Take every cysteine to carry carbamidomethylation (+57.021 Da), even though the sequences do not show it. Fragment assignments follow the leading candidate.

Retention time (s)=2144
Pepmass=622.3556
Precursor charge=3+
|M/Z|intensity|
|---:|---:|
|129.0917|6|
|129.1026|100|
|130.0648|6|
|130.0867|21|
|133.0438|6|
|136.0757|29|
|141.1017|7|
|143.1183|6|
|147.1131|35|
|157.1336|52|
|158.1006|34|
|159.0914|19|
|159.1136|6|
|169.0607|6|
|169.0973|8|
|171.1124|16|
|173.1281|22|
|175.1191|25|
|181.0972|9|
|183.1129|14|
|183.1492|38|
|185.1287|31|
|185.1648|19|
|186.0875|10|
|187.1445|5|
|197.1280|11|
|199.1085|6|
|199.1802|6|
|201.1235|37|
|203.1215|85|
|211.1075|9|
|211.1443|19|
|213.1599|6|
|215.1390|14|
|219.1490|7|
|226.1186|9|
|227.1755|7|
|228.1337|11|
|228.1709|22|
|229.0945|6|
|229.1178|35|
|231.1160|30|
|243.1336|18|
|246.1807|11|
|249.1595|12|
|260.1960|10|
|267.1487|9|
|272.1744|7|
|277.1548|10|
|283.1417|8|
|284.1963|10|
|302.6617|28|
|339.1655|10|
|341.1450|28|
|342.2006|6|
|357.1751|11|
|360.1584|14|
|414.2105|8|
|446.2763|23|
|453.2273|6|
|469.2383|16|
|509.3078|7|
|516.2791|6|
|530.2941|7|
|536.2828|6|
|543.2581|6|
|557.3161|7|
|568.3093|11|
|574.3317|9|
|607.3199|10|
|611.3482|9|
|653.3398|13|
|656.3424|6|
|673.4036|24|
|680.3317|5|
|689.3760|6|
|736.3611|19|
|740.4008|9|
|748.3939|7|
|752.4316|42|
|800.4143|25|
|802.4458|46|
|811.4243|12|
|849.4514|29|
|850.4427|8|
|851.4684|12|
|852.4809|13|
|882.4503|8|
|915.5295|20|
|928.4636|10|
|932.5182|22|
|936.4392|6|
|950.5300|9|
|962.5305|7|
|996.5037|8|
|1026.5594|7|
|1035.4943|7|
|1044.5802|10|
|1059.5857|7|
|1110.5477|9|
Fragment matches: y1 147.1131; y2 260.1960; y3 446.2763; y4 574.3317; y5 673.4036; y6 802.4458; y7 915.5295; y9²⁺ 557.3161; b2 185.1287; b3 284.1963; b8 752.4316; b10 950.5300; y1-H2O 129.1026; y1-NH3 130.0867; b10-H2O 932.5182; b16-NH3²⁺ 851.4684; a2 157.1336; int PAG 226.1186; int EVQ-H2O 339.1655; int PAGD 341.1450; int LEV 342.2006; int EVQ 357.1751; int VQW 414.2105; int EVQW 543.2581; imm. W 159.0914
Candidate peptides:
1. AIVKPAGDPTLEVQWLK: 0.99
Mods: none; Molecular formula: C87H141N21O24; Precursor mass error: -0.5 ppm; Matched intensity: 36%; Bonds covered: 10 of 16; Source protein: Titin (A0A068Y1G3); Protein positions: 402-418; Species: Echinococcus multilocularis; Observed mass: 1864.045 Da

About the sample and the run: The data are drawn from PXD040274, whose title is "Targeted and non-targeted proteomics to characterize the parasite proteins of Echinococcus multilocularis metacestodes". The sample is from Echinococcus multilocularis. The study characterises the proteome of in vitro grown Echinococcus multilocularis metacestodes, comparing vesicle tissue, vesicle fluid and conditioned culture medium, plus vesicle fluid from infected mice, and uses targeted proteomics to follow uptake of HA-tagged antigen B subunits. Conditions of this sample: material: metacestode vesicle tissue; method: nanoLC C18, Q Exactive, data-dependent label-free. Digestion was done with trypsin. Ion dissociation was performed by HCD.